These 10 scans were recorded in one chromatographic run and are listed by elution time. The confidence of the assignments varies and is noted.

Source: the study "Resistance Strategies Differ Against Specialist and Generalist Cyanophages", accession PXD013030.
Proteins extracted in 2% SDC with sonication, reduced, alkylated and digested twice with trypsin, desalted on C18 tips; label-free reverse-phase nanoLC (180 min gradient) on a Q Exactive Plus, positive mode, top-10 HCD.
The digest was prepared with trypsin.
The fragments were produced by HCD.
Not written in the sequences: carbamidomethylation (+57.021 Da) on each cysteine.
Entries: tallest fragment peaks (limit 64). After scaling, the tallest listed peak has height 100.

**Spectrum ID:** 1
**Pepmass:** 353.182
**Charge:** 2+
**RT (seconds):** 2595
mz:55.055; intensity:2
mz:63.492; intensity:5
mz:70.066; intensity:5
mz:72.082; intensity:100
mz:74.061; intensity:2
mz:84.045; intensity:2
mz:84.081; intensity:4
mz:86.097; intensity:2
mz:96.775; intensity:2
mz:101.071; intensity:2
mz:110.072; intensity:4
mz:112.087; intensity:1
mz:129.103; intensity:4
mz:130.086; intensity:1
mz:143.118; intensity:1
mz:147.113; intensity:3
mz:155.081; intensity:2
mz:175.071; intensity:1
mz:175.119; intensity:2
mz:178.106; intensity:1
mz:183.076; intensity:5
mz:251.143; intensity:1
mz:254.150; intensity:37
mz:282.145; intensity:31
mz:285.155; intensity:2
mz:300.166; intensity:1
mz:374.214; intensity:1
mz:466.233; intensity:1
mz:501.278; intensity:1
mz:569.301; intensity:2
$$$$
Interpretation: unknown

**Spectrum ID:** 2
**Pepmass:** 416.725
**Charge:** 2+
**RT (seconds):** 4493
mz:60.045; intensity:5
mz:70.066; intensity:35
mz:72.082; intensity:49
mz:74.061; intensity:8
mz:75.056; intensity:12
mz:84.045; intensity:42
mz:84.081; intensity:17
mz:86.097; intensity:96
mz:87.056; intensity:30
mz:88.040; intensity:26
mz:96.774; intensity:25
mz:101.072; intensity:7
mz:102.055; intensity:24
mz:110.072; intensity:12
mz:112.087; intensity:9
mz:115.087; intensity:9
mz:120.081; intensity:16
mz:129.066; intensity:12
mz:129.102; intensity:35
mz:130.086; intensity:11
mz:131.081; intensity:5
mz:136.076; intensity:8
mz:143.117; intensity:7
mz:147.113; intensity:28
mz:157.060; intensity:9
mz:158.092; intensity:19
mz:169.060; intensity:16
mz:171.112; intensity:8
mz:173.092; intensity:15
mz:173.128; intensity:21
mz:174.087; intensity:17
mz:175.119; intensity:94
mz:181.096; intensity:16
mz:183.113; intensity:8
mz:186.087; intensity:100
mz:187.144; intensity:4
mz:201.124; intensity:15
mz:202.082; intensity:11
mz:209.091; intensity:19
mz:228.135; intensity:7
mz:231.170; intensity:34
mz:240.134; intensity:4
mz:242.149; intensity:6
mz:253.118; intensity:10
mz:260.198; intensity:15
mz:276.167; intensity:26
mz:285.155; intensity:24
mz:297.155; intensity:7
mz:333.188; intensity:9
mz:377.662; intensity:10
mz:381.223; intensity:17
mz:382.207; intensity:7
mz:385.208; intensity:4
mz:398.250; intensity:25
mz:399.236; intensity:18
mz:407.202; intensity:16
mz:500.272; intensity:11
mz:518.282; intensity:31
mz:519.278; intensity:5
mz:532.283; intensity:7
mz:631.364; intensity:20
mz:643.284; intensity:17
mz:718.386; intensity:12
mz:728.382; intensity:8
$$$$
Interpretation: NSIEEIK, more likely than not, 80%
Ion assignments: 60.045 immonium S; 84.045 immonium E-H2O; 84.081 immonium K-NH3; 86.097 immonium L/I; 87.056 a1; 102.055 immonium E; 129.102 y1-H2O; 130.086 y1-NH3; 147.113 y1; 174.087 a2; 202.082 b2; 260.198 y2; 297.155 b3-H2O; 500.272 y4-H2O; 518.282 y4; 631.364 y5

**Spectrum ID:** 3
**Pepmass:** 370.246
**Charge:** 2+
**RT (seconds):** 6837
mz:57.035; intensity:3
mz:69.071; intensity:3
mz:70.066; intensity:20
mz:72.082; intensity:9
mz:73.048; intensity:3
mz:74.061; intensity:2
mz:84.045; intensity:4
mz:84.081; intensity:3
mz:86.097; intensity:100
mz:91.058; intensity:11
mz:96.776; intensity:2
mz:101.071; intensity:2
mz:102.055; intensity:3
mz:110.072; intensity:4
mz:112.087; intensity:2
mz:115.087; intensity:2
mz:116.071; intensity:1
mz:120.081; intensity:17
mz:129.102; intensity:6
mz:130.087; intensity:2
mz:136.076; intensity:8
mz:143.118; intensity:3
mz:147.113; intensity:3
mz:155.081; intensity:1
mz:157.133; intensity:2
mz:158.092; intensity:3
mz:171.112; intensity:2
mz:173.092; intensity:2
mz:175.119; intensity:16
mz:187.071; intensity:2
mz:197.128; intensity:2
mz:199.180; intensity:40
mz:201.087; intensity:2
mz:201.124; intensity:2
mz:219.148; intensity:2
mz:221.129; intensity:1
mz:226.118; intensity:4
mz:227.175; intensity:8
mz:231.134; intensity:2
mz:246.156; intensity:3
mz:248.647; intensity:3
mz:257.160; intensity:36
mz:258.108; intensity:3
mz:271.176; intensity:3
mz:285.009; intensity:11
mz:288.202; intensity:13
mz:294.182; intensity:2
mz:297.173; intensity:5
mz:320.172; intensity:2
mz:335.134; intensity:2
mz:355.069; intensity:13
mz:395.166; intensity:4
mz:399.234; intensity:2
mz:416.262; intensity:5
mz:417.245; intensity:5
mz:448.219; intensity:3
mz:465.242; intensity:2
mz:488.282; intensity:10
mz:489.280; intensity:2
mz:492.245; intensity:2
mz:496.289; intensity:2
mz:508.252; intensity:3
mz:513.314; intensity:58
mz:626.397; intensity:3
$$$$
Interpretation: no confident match

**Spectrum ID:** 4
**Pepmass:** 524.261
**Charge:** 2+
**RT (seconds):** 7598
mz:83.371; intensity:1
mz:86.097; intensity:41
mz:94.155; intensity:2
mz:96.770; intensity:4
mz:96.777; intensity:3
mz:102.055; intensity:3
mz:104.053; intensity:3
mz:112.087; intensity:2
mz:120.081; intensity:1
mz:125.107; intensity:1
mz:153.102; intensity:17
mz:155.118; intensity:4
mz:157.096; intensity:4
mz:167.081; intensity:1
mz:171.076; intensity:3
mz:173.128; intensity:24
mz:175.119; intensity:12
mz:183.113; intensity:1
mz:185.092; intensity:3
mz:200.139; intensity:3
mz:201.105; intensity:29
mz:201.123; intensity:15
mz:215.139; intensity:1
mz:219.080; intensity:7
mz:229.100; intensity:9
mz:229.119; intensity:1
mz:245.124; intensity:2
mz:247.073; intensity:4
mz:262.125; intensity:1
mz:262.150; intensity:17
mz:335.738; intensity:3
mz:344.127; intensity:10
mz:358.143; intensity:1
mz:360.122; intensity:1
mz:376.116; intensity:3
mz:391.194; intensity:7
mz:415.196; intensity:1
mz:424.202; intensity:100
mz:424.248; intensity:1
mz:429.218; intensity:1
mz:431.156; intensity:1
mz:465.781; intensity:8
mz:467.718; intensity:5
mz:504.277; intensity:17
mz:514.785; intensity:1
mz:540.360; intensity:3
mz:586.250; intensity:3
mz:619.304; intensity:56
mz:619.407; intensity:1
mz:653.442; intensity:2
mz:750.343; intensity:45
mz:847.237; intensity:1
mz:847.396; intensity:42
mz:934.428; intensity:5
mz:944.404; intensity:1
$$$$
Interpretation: LSPMDLESR, more likely than not, 80% / LSPMDIESR, less likely, 15%
The sequence fits with Ile and with Leu.
Ion assignments (top candidate): 86.097 immonium L/I; 102.055 immonium E; 104.053 immonium M; 112.087 immonium R-NH3; 157.096 internal-SP-CO; 167.081 internal-SP-H2O; 173.128 a2; 175.119 y1; 183.113 b2-H2O; 185.092 internal-SP; 201.105 internal-PM-CO; 201.123 b2; 219.080 internal-MD-CO; 229.100 internal-PM; 229.119 internal-DL; 245.124 y2-NH3; 247.073 internal-MD; 262.150 y2; 344.127 internal-PMD; 391.194 y3; 415.196 y7-H2O++; 424.202 y7++; 429.218 b4; 431.156 internal-SPMD; 467.718 y8++; 504.277 y4; 586.250 internal-PMDLE; 619.304 y5; 750.343 y6; 847.396 y7; 934.428 y8

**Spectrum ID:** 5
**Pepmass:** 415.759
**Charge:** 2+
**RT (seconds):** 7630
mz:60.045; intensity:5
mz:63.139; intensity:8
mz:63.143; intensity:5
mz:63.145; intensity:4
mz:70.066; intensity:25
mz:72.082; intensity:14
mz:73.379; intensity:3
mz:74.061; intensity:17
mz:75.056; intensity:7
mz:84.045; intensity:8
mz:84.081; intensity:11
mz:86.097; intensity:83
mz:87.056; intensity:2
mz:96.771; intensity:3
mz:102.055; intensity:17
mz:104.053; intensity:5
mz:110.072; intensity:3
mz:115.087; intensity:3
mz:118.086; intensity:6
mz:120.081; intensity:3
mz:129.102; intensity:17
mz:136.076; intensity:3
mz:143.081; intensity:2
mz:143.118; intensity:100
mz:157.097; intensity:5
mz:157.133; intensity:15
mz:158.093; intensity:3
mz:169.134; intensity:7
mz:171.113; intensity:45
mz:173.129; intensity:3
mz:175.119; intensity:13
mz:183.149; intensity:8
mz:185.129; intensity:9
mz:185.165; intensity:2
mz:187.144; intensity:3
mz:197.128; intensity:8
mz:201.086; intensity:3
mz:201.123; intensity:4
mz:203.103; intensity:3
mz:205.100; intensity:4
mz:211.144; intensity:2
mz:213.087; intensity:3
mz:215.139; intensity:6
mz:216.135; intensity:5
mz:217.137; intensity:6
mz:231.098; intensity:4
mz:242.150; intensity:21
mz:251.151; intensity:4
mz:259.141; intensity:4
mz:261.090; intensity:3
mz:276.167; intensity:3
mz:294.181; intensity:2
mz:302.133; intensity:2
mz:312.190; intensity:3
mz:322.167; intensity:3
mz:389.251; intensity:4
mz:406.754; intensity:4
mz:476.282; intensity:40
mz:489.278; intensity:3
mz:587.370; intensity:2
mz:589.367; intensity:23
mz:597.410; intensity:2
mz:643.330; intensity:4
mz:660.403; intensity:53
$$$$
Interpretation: GIALSLTR, highly likely, 95%
Intensity explained: 67% | Stretches of unproven order: G1-I2
Ion assignments: 60.045 immonium S; 74.061 immonium T; 86.097 immonium L/I; 143.118 a2; 157.133 internal-IA-CO; 158.093 y1-NH3; 171.113 b2; 173.129 internal-LS-CO; 175.119 y1; 185.129 internal-IA; 187.144 internal-LT-CO; 197.128 internal-LT-H2O; 201.123 internal-LS; 215.139 internal-LT; 242.150 b3; 259.141 y2-NH3; 276.167 y2; 389.251 y3; 406.754 p-H2O++; 476.282 y4; 589.367 y5; 660.403 y6

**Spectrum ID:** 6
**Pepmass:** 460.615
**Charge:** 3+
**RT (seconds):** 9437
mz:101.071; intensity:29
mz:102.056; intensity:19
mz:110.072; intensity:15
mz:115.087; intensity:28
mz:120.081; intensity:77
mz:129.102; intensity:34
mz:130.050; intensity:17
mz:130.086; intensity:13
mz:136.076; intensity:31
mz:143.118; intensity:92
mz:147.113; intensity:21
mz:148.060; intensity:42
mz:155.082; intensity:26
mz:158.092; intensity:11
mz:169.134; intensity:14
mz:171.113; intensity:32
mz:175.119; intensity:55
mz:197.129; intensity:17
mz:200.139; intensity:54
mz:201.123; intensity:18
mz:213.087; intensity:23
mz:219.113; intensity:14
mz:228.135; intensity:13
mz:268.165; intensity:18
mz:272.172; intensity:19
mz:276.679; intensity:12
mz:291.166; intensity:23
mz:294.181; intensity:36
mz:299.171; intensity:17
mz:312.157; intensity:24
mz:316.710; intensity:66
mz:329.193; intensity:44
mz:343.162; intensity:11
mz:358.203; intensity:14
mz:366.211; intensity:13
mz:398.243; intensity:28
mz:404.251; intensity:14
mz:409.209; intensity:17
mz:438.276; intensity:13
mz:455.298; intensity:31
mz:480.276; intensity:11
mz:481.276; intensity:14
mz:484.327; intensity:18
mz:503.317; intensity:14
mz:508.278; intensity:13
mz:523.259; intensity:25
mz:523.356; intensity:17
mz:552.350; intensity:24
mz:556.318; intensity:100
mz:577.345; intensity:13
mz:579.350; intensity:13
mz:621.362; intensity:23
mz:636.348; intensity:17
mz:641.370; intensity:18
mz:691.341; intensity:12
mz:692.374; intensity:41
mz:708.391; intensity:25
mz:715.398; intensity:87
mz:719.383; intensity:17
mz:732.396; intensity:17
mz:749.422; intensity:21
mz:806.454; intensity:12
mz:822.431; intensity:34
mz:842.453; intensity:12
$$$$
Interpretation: VKLNPLPDVLSGK, highly likely, 95%
Intensity explained: 19% | Stretches of unproven order: V1-N4, P7-D8, S11-G12
Ion assignments: 129.102 y1-H2O; 130.086 y1-NH3; 147.113 y1; 268.165 b5-NH3++; 276.679 b5++; 291.166 y3; 358.203 y7++; 404.251 y4; 438.276 b4-NH3; 455.298 b4; 503.317 y5; 552.350 b5; 715.398 y7

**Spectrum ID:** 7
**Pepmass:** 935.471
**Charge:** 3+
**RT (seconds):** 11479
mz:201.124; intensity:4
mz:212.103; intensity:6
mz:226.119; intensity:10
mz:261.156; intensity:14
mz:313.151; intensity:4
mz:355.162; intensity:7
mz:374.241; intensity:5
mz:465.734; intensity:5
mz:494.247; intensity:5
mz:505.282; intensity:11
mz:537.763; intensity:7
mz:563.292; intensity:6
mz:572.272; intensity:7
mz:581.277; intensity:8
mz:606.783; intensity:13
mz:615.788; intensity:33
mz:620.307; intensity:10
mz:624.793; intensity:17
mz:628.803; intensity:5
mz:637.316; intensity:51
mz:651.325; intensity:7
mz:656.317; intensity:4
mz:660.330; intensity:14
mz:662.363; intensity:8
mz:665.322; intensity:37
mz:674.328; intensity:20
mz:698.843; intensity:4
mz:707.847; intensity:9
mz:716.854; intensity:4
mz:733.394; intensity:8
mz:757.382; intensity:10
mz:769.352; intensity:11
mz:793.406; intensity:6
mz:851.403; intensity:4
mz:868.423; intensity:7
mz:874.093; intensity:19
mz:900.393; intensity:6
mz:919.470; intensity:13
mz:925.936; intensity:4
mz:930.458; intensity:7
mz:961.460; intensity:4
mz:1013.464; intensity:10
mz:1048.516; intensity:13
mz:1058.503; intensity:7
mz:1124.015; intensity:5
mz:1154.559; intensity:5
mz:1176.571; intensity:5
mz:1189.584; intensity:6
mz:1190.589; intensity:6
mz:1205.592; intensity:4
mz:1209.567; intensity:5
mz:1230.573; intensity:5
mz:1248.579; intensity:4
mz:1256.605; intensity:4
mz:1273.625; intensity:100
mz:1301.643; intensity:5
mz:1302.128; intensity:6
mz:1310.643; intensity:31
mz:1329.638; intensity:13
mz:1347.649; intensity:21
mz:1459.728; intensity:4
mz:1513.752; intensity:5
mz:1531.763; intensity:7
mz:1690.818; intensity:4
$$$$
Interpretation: AIPNTHLVMHGSSSVPQEWLDMINK, almost certain, 99%
Intensity explained: 58% | Stretches of unproven order: A1-I2, P3-T5, H6-H10, G11-S13
Ion assignments: 212.103 internal-PN; 226.119 internal-PQ; 261.156 y2; 313.151 internal-PNT; 355.162 internal-PQE; 374.241 y3; 505.282 y4; 563.292 internal-PNTHL; 620.307 y5; 628.803 y10-NH3++; 637.316 y10++; 662.363 internal-PNTHLV; 707.847 b14-H2O++; 716.854 b14++; 733.394 y6; 757.382 b15-H2O++; 769.352 internal-PQEWLD; 874.093 y23+++; 919.470 y7; 1048.516 y8; 1154.559 y20++; 1176.571 y9; 1256.605 y10-NH3; 1273.625 y10; 1301.643 y23-H2O++; 1302.128 y23-NH3++; 1310.643 y23++; 1329.638 b24++; 1459.728 y12; 1513.752 b15-H2O; 1531.763 b15; 1690.818 y15

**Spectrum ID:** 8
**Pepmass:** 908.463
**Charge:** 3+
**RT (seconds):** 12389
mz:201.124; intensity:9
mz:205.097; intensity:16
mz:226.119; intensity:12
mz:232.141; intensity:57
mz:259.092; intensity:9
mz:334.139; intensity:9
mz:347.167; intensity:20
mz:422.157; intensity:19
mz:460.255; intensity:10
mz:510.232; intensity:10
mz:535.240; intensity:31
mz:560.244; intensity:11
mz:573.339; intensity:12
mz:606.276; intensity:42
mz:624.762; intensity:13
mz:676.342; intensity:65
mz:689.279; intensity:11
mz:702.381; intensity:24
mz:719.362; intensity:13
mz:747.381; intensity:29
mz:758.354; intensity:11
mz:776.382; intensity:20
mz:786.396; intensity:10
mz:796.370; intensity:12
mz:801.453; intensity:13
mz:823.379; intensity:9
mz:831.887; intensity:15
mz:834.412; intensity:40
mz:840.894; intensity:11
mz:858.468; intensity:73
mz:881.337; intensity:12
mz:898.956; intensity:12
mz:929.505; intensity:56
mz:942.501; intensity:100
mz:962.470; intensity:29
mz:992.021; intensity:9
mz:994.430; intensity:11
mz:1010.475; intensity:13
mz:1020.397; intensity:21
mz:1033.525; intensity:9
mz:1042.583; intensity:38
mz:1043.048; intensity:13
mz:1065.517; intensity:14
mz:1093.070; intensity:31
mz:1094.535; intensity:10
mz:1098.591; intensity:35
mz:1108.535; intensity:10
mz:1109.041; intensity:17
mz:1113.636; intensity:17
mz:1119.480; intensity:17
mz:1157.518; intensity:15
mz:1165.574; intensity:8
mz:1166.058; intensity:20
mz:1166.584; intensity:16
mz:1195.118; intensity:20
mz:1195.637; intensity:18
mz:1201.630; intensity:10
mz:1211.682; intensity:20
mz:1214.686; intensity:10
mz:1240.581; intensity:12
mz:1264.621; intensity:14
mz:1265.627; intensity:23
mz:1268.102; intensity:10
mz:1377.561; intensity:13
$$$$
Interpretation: no peptide assigned

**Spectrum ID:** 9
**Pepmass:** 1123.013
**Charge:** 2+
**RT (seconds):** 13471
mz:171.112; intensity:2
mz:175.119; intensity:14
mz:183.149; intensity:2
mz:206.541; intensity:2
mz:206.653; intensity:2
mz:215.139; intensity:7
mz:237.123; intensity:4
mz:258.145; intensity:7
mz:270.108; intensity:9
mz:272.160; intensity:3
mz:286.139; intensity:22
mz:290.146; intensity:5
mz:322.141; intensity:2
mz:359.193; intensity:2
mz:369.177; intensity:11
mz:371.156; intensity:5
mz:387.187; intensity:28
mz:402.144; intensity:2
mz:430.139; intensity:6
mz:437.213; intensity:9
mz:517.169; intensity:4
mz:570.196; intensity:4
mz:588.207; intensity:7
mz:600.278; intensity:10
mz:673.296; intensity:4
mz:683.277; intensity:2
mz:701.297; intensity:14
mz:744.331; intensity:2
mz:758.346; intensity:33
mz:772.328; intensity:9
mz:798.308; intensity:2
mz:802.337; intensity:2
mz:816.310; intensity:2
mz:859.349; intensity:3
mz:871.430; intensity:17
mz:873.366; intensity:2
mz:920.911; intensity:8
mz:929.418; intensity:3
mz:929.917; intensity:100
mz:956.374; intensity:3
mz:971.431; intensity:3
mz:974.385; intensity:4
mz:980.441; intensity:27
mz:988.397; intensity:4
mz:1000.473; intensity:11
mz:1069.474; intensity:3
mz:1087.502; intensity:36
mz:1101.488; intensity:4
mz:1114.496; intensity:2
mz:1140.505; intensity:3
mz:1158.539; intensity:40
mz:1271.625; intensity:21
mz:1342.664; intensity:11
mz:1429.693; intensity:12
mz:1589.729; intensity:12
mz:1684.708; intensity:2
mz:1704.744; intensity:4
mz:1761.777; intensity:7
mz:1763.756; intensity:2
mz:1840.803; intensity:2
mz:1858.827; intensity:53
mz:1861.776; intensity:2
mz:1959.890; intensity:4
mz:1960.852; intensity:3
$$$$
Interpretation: none found

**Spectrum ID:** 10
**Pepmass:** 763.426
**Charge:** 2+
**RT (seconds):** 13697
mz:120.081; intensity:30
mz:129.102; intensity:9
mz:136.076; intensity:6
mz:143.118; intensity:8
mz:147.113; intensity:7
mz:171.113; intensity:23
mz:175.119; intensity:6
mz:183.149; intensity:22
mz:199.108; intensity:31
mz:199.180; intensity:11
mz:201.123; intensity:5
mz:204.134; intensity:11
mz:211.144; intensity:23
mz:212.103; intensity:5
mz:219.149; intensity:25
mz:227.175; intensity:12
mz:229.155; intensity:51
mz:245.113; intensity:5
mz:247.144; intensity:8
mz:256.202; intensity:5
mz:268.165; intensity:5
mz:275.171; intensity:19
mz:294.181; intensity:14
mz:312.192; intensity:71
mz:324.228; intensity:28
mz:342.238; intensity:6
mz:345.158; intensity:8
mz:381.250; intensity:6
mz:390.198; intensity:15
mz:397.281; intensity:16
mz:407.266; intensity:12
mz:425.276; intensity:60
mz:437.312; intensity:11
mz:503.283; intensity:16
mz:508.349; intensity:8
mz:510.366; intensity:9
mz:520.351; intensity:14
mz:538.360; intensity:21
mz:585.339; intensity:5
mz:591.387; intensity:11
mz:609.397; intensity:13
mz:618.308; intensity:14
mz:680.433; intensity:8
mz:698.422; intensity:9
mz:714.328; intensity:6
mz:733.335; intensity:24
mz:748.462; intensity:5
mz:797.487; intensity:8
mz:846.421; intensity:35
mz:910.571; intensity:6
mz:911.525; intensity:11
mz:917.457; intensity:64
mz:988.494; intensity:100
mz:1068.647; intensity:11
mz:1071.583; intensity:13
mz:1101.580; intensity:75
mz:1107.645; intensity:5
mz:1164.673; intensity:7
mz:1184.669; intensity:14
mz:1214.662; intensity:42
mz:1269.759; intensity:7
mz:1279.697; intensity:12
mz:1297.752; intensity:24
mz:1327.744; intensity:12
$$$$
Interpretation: VFDGPVYLELFVK, more likely than not, 70%
Ion assignments: 120.081 immonium F; 129.102 y1-H2O; 136.076 immonium Y; 147.113 y1; 219.149 a2; 229.155 y2-NH3; 247.144 b2; 748.462 y6; 911.525 y7; 1107.645 y9; 1164.673 y10; 1279.697 y11